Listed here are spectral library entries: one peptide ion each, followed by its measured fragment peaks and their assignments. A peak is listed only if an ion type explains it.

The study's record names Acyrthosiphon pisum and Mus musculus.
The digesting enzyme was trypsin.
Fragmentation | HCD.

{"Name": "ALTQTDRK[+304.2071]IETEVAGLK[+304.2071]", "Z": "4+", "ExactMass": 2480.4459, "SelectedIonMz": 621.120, "mz": [143.118, 157.133, 171.113, 185.128, 282.706, 305.214, 451.320, 564.404, 609.860, 666.403, 692.463, 730.923, 772.442, 781.447, 836.963, 845.968, 895.503, 931.021, 959.532], "RelativeIntensity": [18, 24, 5, 9, 5, 5, 100, 17, 4, 8, 24, 15, 7, 14, 10, 97, 21, 11, 19], "assignment": ["int(VA-CO)", "a2", "int(VA)", "b2", "y2++", "whole tag", "y1", "y2", "b8++", "b9++", "y4", "b10++", "b11-H2O++", "b11++", "b12-H2O++", "b12++", "b13++", "b14++", "b15++"]}
How sure: firm, 99%

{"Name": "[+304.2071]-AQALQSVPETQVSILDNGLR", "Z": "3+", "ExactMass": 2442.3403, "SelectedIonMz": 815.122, "mz": [175.119, 199.108, 227.103, 230.113, 310.140, 328.150, 376.251, 456.209, 459.267, 504.310, 547.352, 555.277, 574.295, 575.347, 660.436, 687.379, 688.430, 800.462, 885.511, 887.494, 903.522, 984.580, 986.563, 1002.590, 1114.622, 1215.669, 1344.712, 1424.749, 1441.764], "RelativeIntensity": [7, 10, 16, 6, 5, 8, 9, 11, 31, 28, 6, 6, 9, 100, 6, 14, 68, 8, 43, 43, 23, 18, 23, 13, 9, 16, 5, 7, 75], "assignment": ["y1", "int(PE-CO)", "int(PE)", "int(TQ)", "int(PET-H2O)", "int(PET)", "b1", "int(PETQ)", "y4", "b2", "a3", "int(PETQV)", "y5", "b3", "a4", "y6", "b4", "y7", "b6-H2O", "y8", "b6", "b7-H2O", "y9", "b7", "y10", "y11", "y12", "y13-NH3", "y13"]}
How sure: firm, 99%

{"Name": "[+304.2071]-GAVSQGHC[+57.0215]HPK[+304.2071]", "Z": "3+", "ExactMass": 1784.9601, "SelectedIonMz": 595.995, "mz": [110.071, 298.097, 305.214, 343.220, 433.273, 451.320, 471.260, 532.341, 548.372, 551.274, 619.373, 619.804, 685.432, 747.431, 804.453, 845.461, 913.517, 941.513, 1073.548, 1101.543, 1238.601], "RelativeIntensity": [47, 8, 5, 5, 7, 14, 15, 12, 100, 17, 8, 7, 12, 12, 32, 7, 7, 10, 6, 6, 5], "assignment": ["imm. H", "int(HC[+57.0215])", "whole tag", "y3++", "b2", "y1", "b7++", "b3", "y2", "b8++", "b4", "b9++", "y3", "b5", "b6", "y4", "a7", "b7", "a8", "b8", "b9"]}
How sure: firm, 99%